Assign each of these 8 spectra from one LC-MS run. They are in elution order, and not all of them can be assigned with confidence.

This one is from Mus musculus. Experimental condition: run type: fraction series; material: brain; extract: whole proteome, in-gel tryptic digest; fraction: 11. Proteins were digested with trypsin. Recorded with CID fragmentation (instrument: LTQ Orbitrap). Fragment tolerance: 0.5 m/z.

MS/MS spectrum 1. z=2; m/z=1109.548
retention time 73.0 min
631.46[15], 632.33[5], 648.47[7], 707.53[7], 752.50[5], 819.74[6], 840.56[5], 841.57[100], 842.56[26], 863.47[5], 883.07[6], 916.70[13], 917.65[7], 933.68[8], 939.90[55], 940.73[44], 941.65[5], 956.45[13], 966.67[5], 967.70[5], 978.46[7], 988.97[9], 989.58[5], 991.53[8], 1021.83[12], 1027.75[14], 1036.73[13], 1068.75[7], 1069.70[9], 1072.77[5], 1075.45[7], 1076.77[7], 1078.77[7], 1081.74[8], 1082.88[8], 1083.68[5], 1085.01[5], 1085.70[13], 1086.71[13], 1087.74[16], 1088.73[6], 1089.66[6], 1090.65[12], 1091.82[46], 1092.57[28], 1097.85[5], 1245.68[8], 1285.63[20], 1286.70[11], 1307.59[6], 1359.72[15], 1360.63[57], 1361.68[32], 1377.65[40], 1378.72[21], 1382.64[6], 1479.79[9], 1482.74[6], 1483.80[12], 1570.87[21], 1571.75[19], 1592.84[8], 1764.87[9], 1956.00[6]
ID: QILVGDIGDTVEDPYTSFVK with a sodium ion in place of a proton (+21.982 Da) (unlocalised)
Conf.: 0.40
Not ruled out: none found
Peak annotations:
631.46[15] [b(6)-NH3], 632.33[5] [b(6)-NH3 iso1], 648.47[7] [b(6)], 707.53[7] [?], 752.50[5] [?], 819.74[6] [?], 840.56[5] [?], 841.57[100] [y(7)], 842.56[26] [y(7) iso1], 863.47[5] [?], 883.07[6] [y(16) 2+], 916.70[13] [b(9)-NH3], 917.65[7] [b(9)-NH3 iso1], 933.68[8] [b(9)], 939.90[55] [?], 940.73[44] [?], 941.65[5] [?], 956.45[13] [y(8)], 966.67[5] [?], 967.70[5] [?], 978.46[7] [?], 988.97[9] [y(18) 2+], 989.58[5] [?], 991.53[8] [?], 1021.83[12] [?], 1027.75[14] [?], 1036.73[13] [y(19)-H2O 2+], 1068.75[7] [?], 1069.70[9] [?], 1072.77[5] [?], 1075.45[7] [?], 1076.77[7] [?], 1078.77[7] [?], 1081.74[8] [?], 1082.88[8] [?], 1083.68[5] [?], 1085.01[5] [?], 1085.70[13] [y(9)], 1086.71[13] [?], 1087.74[16] [?], 1088.73[6] [?], 1089.66[6] [?], 1090.65[12] [?], 1091.82[46] [?], 1092.57[28] [?], 1097.85[5] [?], 1245.68[8] [b(12)-NH3], 1285.63[20] [y(11)], 1286.70[11] [y(11) iso1], 1307.59[6] [?], 1359.72[15] [b(13)-H2O], 1360.63[57] [b(13)-NH3], 1361.68[32] [b(13)-NH3 iso1], 1377.65[40] [b(13)], 1378.72[21] [b(13) iso1], 1382.64[6] [y(12)-H2O], 1479.79[9] [?], 1482.74[6] [?], 1483.80[12] [?], 1570.87[21] [y(14)], 1571.75[19] [y(14) iso1], 1592.84[8] [?], 1764.87[9] [y(16)], 1956.00[6] [b(18)-NH3]

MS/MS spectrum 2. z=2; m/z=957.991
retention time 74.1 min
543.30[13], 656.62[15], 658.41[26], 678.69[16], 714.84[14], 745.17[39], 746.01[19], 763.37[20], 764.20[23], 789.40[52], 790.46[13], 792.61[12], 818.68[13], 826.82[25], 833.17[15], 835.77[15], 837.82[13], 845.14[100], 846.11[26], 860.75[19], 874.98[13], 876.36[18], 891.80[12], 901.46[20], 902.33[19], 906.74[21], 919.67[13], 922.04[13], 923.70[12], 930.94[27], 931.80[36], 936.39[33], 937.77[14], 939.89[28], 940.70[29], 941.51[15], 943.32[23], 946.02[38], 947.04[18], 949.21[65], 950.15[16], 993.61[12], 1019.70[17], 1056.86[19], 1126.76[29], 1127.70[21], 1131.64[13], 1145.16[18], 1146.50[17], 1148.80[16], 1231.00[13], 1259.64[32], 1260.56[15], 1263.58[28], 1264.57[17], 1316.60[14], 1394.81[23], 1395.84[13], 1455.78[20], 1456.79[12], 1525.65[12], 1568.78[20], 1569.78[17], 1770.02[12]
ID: ILYMMDEINNPVLTVK + a sodium ion in place of a proton (+21.982 Da) (site open)
Conf.: 0.90
Not ruled out: none found
Peak annotations:
543.30[13] [?], 656.62[15] [y(6)], 658.41[26] [?], 678.69[16] [?], 714.84[14] [?], 745.17[39] [?], 746.01[19] [?], 763.37[20] [?], 764.20[23] [?], 789.40[52] [b(6)], 790.46[13] [b(6) iso1], 792.61[12] [?], 818.68[13] [?], 826.82[25] [?], 833.17[15] [?], 835.77[15] [?], 837.82[13] [?], 845.14[100] [y(14) 2+], 846.11[26] [?], 860.75[19] [?], 874.98[13] [?], 876.36[18] [?], 891.80[12] [?], 901.46[20] [y(15) 2+ or b(7)-NH3], 902.33[19] [?], 906.74[21] [?], 919.67[13] [?], 922.04[13] [?], 923.70[12] [?], 930.94[27] [?], 931.80[36] [?], 936.39[33] [?], 937.77[14] [?], 939.89[28] [?], 940.70[29] [?], 941.51[15] [?], 943.32[23] [?], 946.02[38] [?], 947.04[18] [?], 949.21[65] [prec-H2O 2+], 950.15[16] [?], 993.61[12] [?], 1019.70[17] [?], 1056.86[19] [?], 1126.76[29] [y(10)], 1127.70[21] [y(10) iso1], 1131.64[13] [?], 1145.16[18] [?], 1146.50[17] [?], 1148.80[16] [?], 1231.00[13] [?], 1259.64[32] [b(10)], 1260.56[15] [b(10) iso1], 1263.58[28] [?], 1264.57[17] [?], 1316.60[14] [?], 1394.81[23] [y(12)], 1395.84[13] [y(12) iso1], 1455.78[20] [b(12)], 1456.79[12] [b(12) iso1], 1525.65[12] [?], 1568.78[20] [b(13)], 1569.78[17] [b(13) iso1], 1770.02[12] [?]

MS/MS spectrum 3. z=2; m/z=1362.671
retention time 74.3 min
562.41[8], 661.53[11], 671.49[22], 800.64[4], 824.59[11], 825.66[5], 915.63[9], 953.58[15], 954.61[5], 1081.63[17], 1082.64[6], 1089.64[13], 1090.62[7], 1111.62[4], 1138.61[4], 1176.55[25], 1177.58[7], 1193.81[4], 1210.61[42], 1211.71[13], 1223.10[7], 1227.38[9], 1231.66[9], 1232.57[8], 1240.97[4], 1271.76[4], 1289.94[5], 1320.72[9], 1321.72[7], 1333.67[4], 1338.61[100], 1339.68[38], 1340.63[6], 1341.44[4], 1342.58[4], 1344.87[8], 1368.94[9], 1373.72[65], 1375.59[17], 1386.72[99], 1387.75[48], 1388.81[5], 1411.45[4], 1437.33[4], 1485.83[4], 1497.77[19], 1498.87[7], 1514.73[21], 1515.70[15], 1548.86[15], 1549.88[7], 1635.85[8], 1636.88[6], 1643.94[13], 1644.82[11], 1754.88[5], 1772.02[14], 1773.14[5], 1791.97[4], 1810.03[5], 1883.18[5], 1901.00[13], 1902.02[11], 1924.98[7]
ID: YVWLVYEQEQPLSC(+71.04)DEPILSNK
Conf.: 0.90
Not ruled out: none found
Chemical formula: C124H186N28O39S | Bonds covered: 14 of 21
Peak annotations:
562.41[8] [b(4)], 661.53[11] [b(5)], 671.49[22] [y(6)], 800.64[4] [y(7)], 824.59[11] [b(6)], 825.66[5] [b(6) iso1], 915.63[9] [y(8)], 953.58[15] [b(7)], 954.61[5] [b(7) iso1], 1081.63[17] [b(8)], 1082.64[6] [b(8) iso1], 1089.64[13] [y(9)], 1090.62[7] [y(9) iso1], 1111.62[4] [?], 1138.61[4] [y(19) 2+], 1176.55[25] [y(10)], 1177.58[7] [y(10) iso1], 1193.81[4] [b(9)-NH3], 1210.61[42] [b(9)], 1211.71[13] [b(9) iso1], 1223.10[7] [?], 1227.38[9] [?], 1231.66[9] [y(20) 2+], 1232.57[8] [?], 1240.97[4] [?], 1271.76[4] [y(11)-H2O], 1289.94[5] [?], 1320.72[9] [b(10)-H2O], 1321.72[7] [?], 1333.67[4] [?], 1338.61[100] [b(10)], 1339.68[38] [b(10) iso1], 1340.63[6] [?], 1341.44[4] [?], 1342.58[4] [?], 1344.87[8] [?], 1368.94[9] [?], 1373.72[65] [?], 1375.59[17] [?], 1386.72[99] [y(12)], 1387.75[48] [y(12) iso1], 1388.81[5] [?], 1411.45[4] [?], 1437.33[4] [?], 1485.83[4] [?], 1497.77[19] [y(13)-NH3], 1498.87[7] [y(13)-NH3 iso1], 1514.73[21] [y(13)], 1515.70[15] [y(13) iso1], 1548.86[15] [b(12)], 1549.88[7] [b(12) iso1], 1635.85[8] [b(13)], 1636.88[6] [b(13) iso1], 1643.94[13] [y(14)], 1644.82[11] [y(14) iso1], 1754.88[5] [y(15)-NH3], 1772.02[14] [y(15)], 1773.14[5] [y(15) iso1], 1791.97[4] [b(14)-H2O], 1810.03[5] [b(14)], 1883.18[5] [?], 1901.00[13] [y(16)], 1902.02[11] [y(16) iso1], 1924.98[7] [b(15)]

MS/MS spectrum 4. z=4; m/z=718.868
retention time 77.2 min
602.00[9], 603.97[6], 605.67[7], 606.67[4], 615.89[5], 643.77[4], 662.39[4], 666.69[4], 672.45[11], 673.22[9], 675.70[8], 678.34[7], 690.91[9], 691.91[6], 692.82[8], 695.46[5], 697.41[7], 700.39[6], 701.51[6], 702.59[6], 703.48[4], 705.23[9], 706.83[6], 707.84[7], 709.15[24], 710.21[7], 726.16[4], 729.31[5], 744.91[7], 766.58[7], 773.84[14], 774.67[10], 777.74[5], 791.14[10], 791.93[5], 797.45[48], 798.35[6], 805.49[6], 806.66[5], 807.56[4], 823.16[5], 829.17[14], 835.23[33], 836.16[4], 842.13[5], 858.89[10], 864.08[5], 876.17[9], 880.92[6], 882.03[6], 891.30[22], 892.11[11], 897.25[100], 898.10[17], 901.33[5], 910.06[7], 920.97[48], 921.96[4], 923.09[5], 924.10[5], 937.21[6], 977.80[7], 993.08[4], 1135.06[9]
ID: IADALASAAGHLDDLPGALSALSDLHAHK and a sodium ion in place of a proton (+21.982 Da), position not fixed by the fragments
Conf.: 0.90
Not ruled out: none found
Peak annotations:
602.00[9] [?], 603.97[6] [?], 605.67[7] [?], 606.67[4] [?], 615.89[5] [?], 643.77[4] [?], 662.39[4] [?], 666.69[4] [?], 672.45[11] [b(14) 2+], 673.22[9] [?], 675.70[8] [?], 678.34[7] [?], 690.91[9] [?], 691.91[6] [?], 692.82[8] [?], 695.46[5] [?], 697.41[7] [?], 700.39[6] [?], 701.51[6] [?], 702.59[6] [?], 703.48[4] [?], 705.23[9] [?], 706.83[6] [?], 707.84[7] [?], 709.15[24] [y(14) 2+], 710.21[7] [?], 726.16[4] [?], 729.31[5] [?], 744.91[7] [?], 766.58[7] [?], 773.84[14] [?], 774.67[10] [?], 777.74[5] [?], 791.14[10] [?], 791.93[5] [?], 797.45[48] [y(24) 3+], 798.35[6] [?], 805.49[6] [?], 806.66[5] [?], 807.56[4] [?], 823.16[5] [?], 829.17[14] [?], 835.23[33] [y(25) 3+], 836.16[4] [?], 842.13[5] [?], 858.89[10] [?], 864.08[5] [?], 876.17[9] [?], 880.92[6] [?], 882.03[6] [?], 891.30[22] [?], 892.11[11] [?], 897.25[100] [?], 898.10[17] [?], 901.33[5] [?], 910.06[7] [?], 920.97[48] [?], 921.96[4] [?], 923.09[5] [?], 924.10[5] [?], 937.21[6] [?], 977.80[7] [?], 993.08[4] [?], 1135.06[9] [?]

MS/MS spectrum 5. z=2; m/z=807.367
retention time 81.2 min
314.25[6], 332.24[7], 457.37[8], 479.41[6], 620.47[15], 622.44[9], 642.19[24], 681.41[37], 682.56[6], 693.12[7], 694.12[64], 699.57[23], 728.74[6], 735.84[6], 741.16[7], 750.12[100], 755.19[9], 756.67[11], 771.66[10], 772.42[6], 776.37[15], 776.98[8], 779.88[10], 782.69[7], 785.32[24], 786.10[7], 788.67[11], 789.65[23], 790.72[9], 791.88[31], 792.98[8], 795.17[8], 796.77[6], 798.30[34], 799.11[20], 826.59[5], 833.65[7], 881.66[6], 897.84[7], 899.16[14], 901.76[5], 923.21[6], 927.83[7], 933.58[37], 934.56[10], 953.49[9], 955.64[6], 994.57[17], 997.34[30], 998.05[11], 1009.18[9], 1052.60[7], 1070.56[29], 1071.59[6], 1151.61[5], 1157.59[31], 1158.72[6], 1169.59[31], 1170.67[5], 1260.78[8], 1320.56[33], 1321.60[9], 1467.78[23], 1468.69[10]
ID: DTDIVDEAIYYFK + a sodium ion in place of a proton (+21.982 Da) (site open)
Conf.: 0.90
Not ruled out: none found
Peak annotations:
314.25[6] [b(3)-H2O], 332.24[7] [b(3)], 457.37[8] [y(3)], 479.41[6] [?], 620.47[15] [y(4)], 622.44[9] [?], 642.19[24] [y(10) 2+], 681.41[37] [b(6)], 682.56[6] [b(6) iso1], 693.12[7] [?], 694.12[64] [?], 699.57[23] [y(11) 2+], 728.74[6] [?], 735.84[6] [?], 741.16[7] [?], 750.12[100] [y(12) 2+], 755.19[9] [?], 756.67[11] [?], 771.66[10] [?], 772.42[6] [?], 776.37[15] [?], 776.98[8] [?], 779.88[10] [?], 782.69[7] [?], 785.32[24] [?], 786.10[7] [?], 788.67[11] [?], 789.65[23] [?], 790.72[9] [?], 791.88[31] [?], 792.98[8] [?], 795.17[8] [?], 796.77[6] [?], 798.30[34] [prec-H2O 2+], 799.11[20] [?], 826.59[5] [?], 833.65[7] [?], 881.66[6] [?], 897.84[7] [?], 899.16[14] [?], 901.76[5] [?], 923.21[6] [?], 927.83[7] [?], 933.58[37] [y(7)], 934.56[10] [y(7) iso1], 953.49[9] [?], 955.64[6] [?], 994.57[17] [b(9)], 997.34[30] [?], 998.05[11] [?], 1009.18[9] [?], 1052.60[7] [y(8)-H2O], 1070.56[29] [y(8)], 1071.59[6] [y(8) iso1], 1151.61[5] [y(9)-H2O], 1157.59[31] [b(10)], 1158.72[6] [b(10) iso1], 1169.59[31] [y(9)], 1170.67[5] [y(9) iso1], 1260.78[8] [?], 1320.56[33] [b(11)], 1321.60[9] [b(11) iso1], 1467.78[23] [b(12)], 1468.69[10] [b(12) iso1]

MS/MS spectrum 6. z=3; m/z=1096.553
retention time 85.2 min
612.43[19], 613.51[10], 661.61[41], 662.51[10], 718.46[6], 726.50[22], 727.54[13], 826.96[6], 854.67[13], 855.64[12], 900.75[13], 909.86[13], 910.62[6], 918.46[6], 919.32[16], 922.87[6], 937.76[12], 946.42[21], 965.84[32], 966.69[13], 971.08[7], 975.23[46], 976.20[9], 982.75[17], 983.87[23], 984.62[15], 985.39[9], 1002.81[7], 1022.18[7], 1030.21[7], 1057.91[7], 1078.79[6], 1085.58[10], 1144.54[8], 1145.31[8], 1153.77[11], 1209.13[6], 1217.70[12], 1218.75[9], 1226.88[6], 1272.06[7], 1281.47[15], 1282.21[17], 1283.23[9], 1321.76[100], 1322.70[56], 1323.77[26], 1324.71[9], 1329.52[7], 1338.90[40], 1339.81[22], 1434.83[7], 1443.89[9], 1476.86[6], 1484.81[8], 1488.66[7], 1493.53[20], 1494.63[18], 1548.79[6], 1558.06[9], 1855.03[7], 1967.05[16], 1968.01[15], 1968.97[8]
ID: KLDLDN(+0.98)SGSLSVEEFMSLPELQQNPLVQR
Conf.: 0.70
Not ruled out: none found
Peak annotations:
612.43[19] [y(5)], 613.51[10] [y(5) iso1], 661.61[41] [y(11) 2+], 662.51[10] [?], 718.46[6] [?], 726.50[22] [y(6)], 727.54[13] [y(6) iso1], 826.96[6] [y(14) 2+], 854.67[13] [y(7)], 855.64[12] [?], 900.75[13] [y(15) 2+], 909.86[13] [?], 910.62[6] [?], 918.46[6] [b(17)-H2O 2+], 919.32[16] [?], 922.87[6] [?], 937.76[12] [?], 946.42[21] [?], 965.84[32] [?], 966.69[13] [?], 971.08[7] [?], 975.23[46] [b(18)-H2O 2+], 976.20[9] [?], 982.75[17] [y(8)], 983.87[23] [b(18) 2+], 984.62[15] [?], 985.39[9] [?], 1002.81[7] [?], 1022.18[7] [?], 1030.21[7] [?], 1057.91[7] [?], 1078.79[6] [?], 1085.58[10] [?], 1144.54[8] [b(21)-H2O 2+], 1145.31[8] [?], 1153.77[11] [b(21) 2+], 1209.13[6] [?], 1217.70[12] [b(22) 2+], 1218.75[9] [?], 1226.88[6] [?], 1272.06[7] [?], 1281.47[15] [?], 1282.21[17] [?], 1283.23[9] [?], 1321.76[100] [y(11)], 1322.70[56] [y(11) iso1], 1323.77[26] [?], 1324.71[9] [?], 1329.52[7] [?], 1338.90[40] [b(24) 2+], 1339.81[22] [?], 1434.83[7] [?], 1443.89[9] [b(26) 2+], 1476.86[6] [?], 1484.81[8] [?], 1488.66[7] [b(14)], 1493.53[20] [b(27) 2+], 1494.63[18] [?], 1548.79[6] [?], 1558.06[9] [?], 1855.03[7] [?], 1967.05[16] [b(18)], 1968.01[15] [b(18) iso1], 1968.97[8] [?]

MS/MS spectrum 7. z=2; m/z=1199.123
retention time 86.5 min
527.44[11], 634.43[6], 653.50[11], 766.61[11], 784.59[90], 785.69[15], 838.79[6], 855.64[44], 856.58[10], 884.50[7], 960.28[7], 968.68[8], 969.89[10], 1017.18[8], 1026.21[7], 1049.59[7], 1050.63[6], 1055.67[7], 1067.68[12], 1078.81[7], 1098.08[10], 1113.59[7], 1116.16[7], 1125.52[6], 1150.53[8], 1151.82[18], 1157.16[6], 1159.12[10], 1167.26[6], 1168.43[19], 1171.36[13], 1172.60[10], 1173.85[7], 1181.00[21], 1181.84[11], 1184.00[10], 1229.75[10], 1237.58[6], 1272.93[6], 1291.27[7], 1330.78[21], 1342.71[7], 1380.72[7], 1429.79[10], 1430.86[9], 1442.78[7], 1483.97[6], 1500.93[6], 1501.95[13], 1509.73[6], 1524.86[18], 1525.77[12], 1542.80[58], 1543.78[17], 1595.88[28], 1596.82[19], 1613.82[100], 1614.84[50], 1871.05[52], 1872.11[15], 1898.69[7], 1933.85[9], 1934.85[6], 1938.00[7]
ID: ALNVEPDGTGLTC(+71.04)SLAPNILSQL
Conf.: 0.40
Not ruled out: none found
Peak annotations:
527.44[11] [b(5)], 634.43[6] [?], 653.50[11] [?], 766.61[11] [y(7)-H2O], 784.59[90] [y(7)], 785.69[15] [y(7) iso1], 838.79[6] [?], 855.64[44] [y(8)], 856.58[10] [y(8) iso1], 884.50[7] [?], 960.28[7] [?], 968.68[8] [y(9)], 969.89[10] [?], 1017.18[8] [?], 1026.21[7] [?], 1049.59[7] [b(11)-H2O], 1050.63[6] [?], 1055.67[7] [y(10)], 1067.68[12] [b(11)], 1078.81[7] [?], 1098.08[10] [?], 1113.59[7] [?], 1116.16[7] [?], 1125.52[6] [?], 1150.53[8] [b(12)-H2O], 1151.82[18] [?], 1157.16[6] [?], 1159.12[10] [?], 1167.26[6] [?], 1168.43[19] [b(12)], 1171.36[13] [?], 1172.60[10] [?], 1173.85[7] [?], 1181.00[21] [?], 1181.84[11] [?], 1184.00[10] [?], 1229.75[10] [y(11)], 1237.58[6] [?], 1272.93[6] [?], 1291.27[7] [?], 1330.78[21] [y(12)], 1342.71[7] [b(13)], 1380.72[7] [?], 1429.79[10] [b(14)], 1430.86[9] [b(14) iso1], 1442.78[7] [?], 1483.97[6] [y(14)-NH3], 1500.93[6] [y(14)], 1501.95[13] [?], 1509.73[6] [?], 1524.86[18] [b(15)-H2O], 1525.77[12] [?], 1542.80[58] [b(15)], 1543.78[17] [b(15) iso1], 1595.88[28] [b(16)-H2O], 1596.82[19] [?], 1613.82[100] [b(16)], 1614.84[50] [b(16) iso1], 1871.05[52] [y(18)], 1872.11[15] [y(18) iso1], 1898.69[7] [?], 1933.85[9] [?], 1934.85[6] [?], 1938.00[7] [b(19)]

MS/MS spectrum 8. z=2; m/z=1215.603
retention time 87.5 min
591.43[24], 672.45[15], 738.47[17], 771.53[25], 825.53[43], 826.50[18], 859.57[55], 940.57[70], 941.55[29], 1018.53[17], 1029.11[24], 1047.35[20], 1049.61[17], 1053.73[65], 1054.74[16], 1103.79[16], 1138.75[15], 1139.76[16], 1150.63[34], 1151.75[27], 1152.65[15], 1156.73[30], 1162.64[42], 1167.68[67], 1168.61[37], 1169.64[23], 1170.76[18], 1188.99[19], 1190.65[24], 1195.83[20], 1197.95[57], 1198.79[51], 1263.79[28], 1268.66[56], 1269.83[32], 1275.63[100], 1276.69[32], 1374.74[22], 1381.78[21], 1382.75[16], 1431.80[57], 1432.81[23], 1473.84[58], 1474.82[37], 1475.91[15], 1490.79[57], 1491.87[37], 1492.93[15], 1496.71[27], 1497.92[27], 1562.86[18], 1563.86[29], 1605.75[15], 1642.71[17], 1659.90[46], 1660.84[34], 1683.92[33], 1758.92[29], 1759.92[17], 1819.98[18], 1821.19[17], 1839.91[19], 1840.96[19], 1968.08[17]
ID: DSTVAVVVYDITNLN(+0.98)SFQQTSK
Conf.: 0.98
Not ruled out: none found
Chemical formula: C106H168N26O39 | Bonds covered: 12 of 21
Peak annotations:
591.43[24] [y(5)], 672.45[15] [b(7)], 738.47[17] [y(6)], 771.53[25] [b(8)], 825.53[43] [y(7)], 826.50[18] [y(7) iso1], 859.57[55] [?], 940.57[70] [y(8)], 941.55[29] [y(8) iso1], 1018.53[17] [?], 1029.11[24] [?], 1047.35[20] [?], 1049.61[17] [b(10)], 1053.73[65] [y(9)], 1054.74[16] [y(9) iso1], 1103.79[16] [?], 1138.75[15] [?], 1139.76[16] [?], 1150.63[34] [y(10)-NH3], 1151.75[27] [y(10)-NH3 iso1], 1152.65[15] [?], 1156.73[30] [?], 1162.64[42] [b(11)], 1167.68[67] [y(10)], 1168.61[37] [y(10) iso1], 1169.64[23] [?], 1170.76[18] [?], 1188.99[19] [?], 1190.65[24] [?], 1195.83[20] [?], 1197.95[57] [?], 1198.79[51] [?], 1263.79[28] [b(12)], 1268.66[56] [y(11)], 1269.83[32] [y(11) iso1], 1275.63[100] [?], 1276.69[32] [?], 1374.74[22] [?], 1381.78[21] [y(12)], 1382.75[16] [y(12) iso1], 1431.80[57] [?], 1432.81[23] [?], 1473.84[58] [b(14)-NH3], 1474.82[37] [b(14)-NH3 iso1], 1475.91[15] [?], 1490.79[57] [b(14)], 1491.87[37] [b(14) iso1], 1492.93[15] [?], 1496.71[27] [y(13)], 1497.92[27] [?], 1562.86[18] [?], 1563.86[29] [?], 1605.75[15] [?], 1642.71[17] [?], 1659.90[46] [y(14)], 1660.84[34] [y(14) iso1], 1683.92[33] [?], 1758.92[29] [y(15)], 1759.92[17] [y(15) iso1], 1819.98[18] [?], 1821.19[17] [?], 1839.91[19] [b(17)], 1840.96[19] [?], 1968.08[17] [b(18)]